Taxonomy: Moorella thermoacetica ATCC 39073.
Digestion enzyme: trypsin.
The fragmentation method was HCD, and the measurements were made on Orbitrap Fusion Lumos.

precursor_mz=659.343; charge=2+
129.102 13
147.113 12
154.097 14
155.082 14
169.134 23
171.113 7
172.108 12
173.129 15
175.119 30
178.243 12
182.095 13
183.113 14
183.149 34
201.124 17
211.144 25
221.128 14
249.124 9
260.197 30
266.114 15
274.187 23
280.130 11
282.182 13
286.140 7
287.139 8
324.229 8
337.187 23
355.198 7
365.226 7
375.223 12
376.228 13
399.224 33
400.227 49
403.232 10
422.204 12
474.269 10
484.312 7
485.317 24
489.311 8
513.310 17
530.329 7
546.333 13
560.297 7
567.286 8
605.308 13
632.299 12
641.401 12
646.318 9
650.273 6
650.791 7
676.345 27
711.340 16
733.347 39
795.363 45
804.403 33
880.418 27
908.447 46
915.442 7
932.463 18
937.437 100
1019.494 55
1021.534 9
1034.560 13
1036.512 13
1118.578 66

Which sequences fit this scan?
QAPIIYNDEVR (99%)

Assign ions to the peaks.
172.108 [a2], 175.119 [y1], 182.095 [b2-18], 274.187 [y2], 280.130 [b3-17], 282.182 [internal API], 324.229 [internal PII], 403.232 [y3], 632.299 [y5], 795.363 [y6], 908.447 [y7], 1021.534 [y8], 1118.578 [y9]
Likely co-fragmented peptide: VTVSQQAMAEVR (2+), giving 201.124 [b2], 474.269 [y4], 605.308 [y5], 676.345 [y6], 804.403 [y7], 932.463 [y8], 1019.494 [y9]